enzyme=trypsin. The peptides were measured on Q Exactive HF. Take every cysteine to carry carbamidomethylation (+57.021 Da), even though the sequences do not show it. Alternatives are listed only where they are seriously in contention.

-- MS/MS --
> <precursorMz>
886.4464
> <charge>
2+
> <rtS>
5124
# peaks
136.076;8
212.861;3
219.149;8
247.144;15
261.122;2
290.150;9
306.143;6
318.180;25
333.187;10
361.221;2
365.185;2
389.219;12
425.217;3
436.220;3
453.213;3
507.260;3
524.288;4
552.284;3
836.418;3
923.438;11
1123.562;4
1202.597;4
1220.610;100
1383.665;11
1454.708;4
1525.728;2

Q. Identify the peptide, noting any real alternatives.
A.
1. VFAAYPSLSSSITDASR (0.99)

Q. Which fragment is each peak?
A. 333.187 [y3], 836.418 [y8], 923.438 [y9], 1123.562 [y11], 1220.610 [y12], 1383.665 [y13], 1454.708 [y14], 1525.728 [y15], 247.144 [b2], 318.180 [b3], 389.219 [b4], 552.284 [b5], 453.213 [y9-H2O^2+], 1202.597 [y12-H2O], 219.149 [a2], 361.221 [a4], 524.288 [a5], 261.122 [int YP], 290.150 [int FAA], 306.143 [int AAY], 136.076 [immonium Y]

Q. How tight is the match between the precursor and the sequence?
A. Referenced to the computed m/z of 886.4467, the error is -0.3 ppm.

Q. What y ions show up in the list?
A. y3, y8, y9, y11, y12, y13, y14 and y15.

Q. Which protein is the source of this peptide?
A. NAD(P)H-quinone dehydrogenase (F6W70_15255, A0AAD3ZYS6, Microbacterium maritypicum), residues 458 to 474; the same sequence is also encoded elsewhere (other genes: 2).

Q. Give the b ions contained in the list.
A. b2, b3, b4 and b5.